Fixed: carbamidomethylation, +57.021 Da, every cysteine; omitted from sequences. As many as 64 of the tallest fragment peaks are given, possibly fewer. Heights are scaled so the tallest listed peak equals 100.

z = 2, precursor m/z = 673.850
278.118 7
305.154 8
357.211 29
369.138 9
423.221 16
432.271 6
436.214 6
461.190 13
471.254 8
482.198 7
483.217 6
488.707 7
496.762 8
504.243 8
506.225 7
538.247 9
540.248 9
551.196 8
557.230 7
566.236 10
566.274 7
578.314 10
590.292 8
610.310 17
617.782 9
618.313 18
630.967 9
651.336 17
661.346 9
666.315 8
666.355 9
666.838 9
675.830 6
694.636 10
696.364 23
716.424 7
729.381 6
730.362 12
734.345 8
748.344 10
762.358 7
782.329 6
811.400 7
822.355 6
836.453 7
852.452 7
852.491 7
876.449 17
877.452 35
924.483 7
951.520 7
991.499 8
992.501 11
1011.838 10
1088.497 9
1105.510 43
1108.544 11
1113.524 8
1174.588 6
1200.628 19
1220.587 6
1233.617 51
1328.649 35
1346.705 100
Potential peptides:
1. LKDNPQLDFEK, near certain, 99%
Molecular formula: C60H95N15O20
Intensity explained: 29%
Bond coverage: 7 of 10
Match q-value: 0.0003
Protein: Phospholipase B1, membrane-associated (Plb1, Q3TTY0)
Position in protein: 159-169
Residues whose order the peaks leave open: P5-Q6, F9-K11
What each peak is:
| m/z | ion |
|---|---|
| 357.211 | b3 |
| 423.221 | y3 |
| 471.254 | b4 |
| 504.243 | internal-QLDF |
| 538.247 | y4 |
| 651.336 | y5 |
| 696.364 | b6 |
| 762.358 | y6-NH3 |
| 876.449 | y7 |
| 924.483 | b8 |
| 1088.497 | y9-NH3 |
| 1105.510 | y9 |
| 1233.617 | y10 |

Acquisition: Sample species: Mus musculus. Conditions of this sample: material: sperm from caudal epididymis; time: 8 weeks old; multiplexed genotypes: Tmem232 knockout and wild type. Proteins were digested with trypsin. For these measurements the instrument was timsTOF Pro. Peaks come from MaxQuant's processed lists, in which most multiply charged fragments are given as 1+.